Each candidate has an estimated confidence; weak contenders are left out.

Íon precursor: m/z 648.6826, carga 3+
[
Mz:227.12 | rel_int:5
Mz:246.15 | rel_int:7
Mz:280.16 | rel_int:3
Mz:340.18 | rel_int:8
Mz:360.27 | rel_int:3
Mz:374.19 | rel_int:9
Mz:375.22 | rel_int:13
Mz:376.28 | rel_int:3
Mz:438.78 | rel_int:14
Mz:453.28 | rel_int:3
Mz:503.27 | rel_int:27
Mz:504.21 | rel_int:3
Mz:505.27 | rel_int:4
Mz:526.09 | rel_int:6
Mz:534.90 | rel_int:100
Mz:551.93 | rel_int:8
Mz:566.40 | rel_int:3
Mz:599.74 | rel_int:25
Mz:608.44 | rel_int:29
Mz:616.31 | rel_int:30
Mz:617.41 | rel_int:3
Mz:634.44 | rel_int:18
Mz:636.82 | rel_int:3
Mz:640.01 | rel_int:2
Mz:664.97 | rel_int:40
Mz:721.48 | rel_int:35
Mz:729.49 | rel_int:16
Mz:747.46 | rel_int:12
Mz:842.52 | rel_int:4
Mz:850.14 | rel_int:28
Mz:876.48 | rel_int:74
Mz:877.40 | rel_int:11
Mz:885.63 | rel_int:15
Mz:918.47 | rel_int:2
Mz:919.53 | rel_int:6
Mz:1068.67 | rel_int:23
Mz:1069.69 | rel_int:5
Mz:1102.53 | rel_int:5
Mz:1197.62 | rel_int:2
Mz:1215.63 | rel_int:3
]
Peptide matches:
1. (tmt)-GAM(ox)ELEPELLLQEAR, probability 0.99
Modified residues: a TMT 6/10/11-plex tag on the N-terminus and oxidation on M3
Chemical formula: C81[13C]4H143N20[15N]O28S
Calculated mass: 1943.0237 Da
Mass error: +1.2 ppm
Explained intensity: 90%
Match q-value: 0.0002
Order not fixed by the main ion series: G1-M3, P7-E8
Interpreted peaks: 246.15 -> y2; 375.22 -> y3; 503.27 -> y4; 616.31 -> y5; 729.49 -> y6; 842.52 -> y7; 1068.67 -> y9; 534.90 -> y9(2+); 505.27 -> b3; 634.44 -> b4; 747.46 -> b5; 374.19 -> b5(2+); 876.48 -> b6; 438.78 -> b6(2+); 1102.53 -> b8; 551.93 -> b8(2+); 1215.63 -> b9; 608.44 -> b9(2+); 664.97 -> b10(2+); 721.48 -> b11(2+); 850.14 -> b13(2+); 885.63 -> b14(2+); 340.18 -> b2-H2O; 376.28 -> y3 M+1; 504.21 -> y4 M+1; 617.41 -> y5 M+1; 877.40 -> b6 M+1; 1069.69 -> y9 M+1

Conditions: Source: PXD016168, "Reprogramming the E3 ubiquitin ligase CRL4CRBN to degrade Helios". Biological source: Homo sapiens. Recorded for this sample: run type: fraction series; strain: Jurkat; material: cells; health: T-cell acute lymphoblastic leukemia cell line; time: 4 hours; tmt channels: vehicle (DMSO) x3, ALV1 1 µM, ALV2 1 µM; fraction: 7. Cleavage enzyme: trypsin. Run on Orbitrap Fusion Lumos, fragmented with CID. Fragments were measured at unit resolution, so match them within 0.5 m/z.